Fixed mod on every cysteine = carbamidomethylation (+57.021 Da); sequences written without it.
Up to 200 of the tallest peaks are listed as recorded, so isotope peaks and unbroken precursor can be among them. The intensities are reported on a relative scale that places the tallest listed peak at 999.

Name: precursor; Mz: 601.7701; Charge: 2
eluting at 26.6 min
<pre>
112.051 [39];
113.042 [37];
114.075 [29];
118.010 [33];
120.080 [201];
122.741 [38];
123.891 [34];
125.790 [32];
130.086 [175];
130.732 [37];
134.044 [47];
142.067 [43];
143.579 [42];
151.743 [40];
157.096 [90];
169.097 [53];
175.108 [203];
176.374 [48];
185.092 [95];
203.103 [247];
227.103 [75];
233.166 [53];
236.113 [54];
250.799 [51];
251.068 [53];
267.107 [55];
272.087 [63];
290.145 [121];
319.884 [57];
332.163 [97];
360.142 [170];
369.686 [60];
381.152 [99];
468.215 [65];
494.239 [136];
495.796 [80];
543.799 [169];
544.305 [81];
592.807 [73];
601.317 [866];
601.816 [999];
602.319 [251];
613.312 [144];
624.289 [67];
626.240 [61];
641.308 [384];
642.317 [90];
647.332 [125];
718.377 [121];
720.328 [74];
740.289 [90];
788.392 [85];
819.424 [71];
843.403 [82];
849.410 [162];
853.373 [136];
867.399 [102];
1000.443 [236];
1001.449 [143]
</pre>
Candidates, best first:
- TTFLNHEPED, firm
Molecular formula: C52H75N13O20 | Monoisotopic mass: 1201.5251 Da | Precursor mass error: +0.4 ppm | Cleavages seen: 6 of 9 | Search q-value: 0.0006 | From protein: Mycothiol-dependent maleylpyruvate isomerase metal-binding domain-containing protein (FEAC_25990, A0A0D8FRP5) | Protein positions: 89-98 | Organism: Ferrimicrobium acidiphilum | Measured neutral mass: 1201.526 Da | Order taken from the database: H6-E7, P8-E9
Explained peaks: 120.080 imm(F), 134.044 y1, 175.108 a2, 185.092 b2-H2O, 203.103 b2, 332.163 b3-H2O, 360.142 y3, 381.152 int NHE, 494.239 int LNHE, 626.240 y5, 740.289 y6, 843.403 b7, 853.373 y7, 1000.443 y8, 1001.449 y8 isotope

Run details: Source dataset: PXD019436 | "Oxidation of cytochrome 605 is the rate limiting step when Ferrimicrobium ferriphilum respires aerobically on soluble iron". Source organism: Ferrimicrobium acidiphilum DSM 19497. Sample details: strain: DSM 19497; material: cells. Enzymatic digestion was performed using trypsin. Instrument used: Orbitrap Fusion. Fragmentation used: HCD.